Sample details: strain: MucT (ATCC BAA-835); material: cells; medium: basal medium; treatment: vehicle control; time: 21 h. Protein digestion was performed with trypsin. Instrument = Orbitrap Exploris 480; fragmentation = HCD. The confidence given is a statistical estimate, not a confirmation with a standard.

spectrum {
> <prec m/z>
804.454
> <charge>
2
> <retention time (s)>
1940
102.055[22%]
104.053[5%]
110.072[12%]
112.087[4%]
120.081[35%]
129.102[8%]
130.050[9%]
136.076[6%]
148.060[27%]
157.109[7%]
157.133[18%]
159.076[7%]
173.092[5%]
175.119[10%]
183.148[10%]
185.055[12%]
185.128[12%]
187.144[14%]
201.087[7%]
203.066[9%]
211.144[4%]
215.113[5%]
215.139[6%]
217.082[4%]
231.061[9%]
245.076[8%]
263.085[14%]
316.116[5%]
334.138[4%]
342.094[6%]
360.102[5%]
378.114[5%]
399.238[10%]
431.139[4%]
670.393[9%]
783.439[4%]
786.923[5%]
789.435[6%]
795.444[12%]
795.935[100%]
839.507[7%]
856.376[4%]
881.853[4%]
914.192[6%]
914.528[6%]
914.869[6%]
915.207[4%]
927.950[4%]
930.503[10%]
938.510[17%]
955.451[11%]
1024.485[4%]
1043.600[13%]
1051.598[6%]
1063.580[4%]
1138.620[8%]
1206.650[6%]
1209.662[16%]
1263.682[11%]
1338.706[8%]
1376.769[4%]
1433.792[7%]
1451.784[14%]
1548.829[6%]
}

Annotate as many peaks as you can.
175.119: y1+
938.510: y8+
1051.598: y9+
1138.620: y10+
1209.662: y11+
1338.706: y12+
1451.784: y13+
399.238: b3+
670.393: b6+
930.503: b8+
1043.600: b9+
1206.650: b10+
1263.682: b11+
1376.769: b12+
1433.792: b13+
157.109: y1-H2O+
215.113: y2-NH3+
795.444: prec-H2O++
795.935: prec-NH3++
159.076: int AS
173.092: int EA-CO
183.148: int LP-CO
201.087: int EA
211.144: int LP
102.055: Imm-E
112.087: Imm-R-NH3
136.076: Imm-Y

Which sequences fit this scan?
RIEASLPYIYGIGR (near certain)

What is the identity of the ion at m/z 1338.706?
m/z 1338.706 is assigned as y12+, that is, the last 12 residues (EASLPYIYGIGR), charge 1+.

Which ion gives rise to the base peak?
Assignment for m/z 795.935: prec-NH3++, i.e. the whole peptide after loss of ammonia.

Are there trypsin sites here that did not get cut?
n = 1; after R1.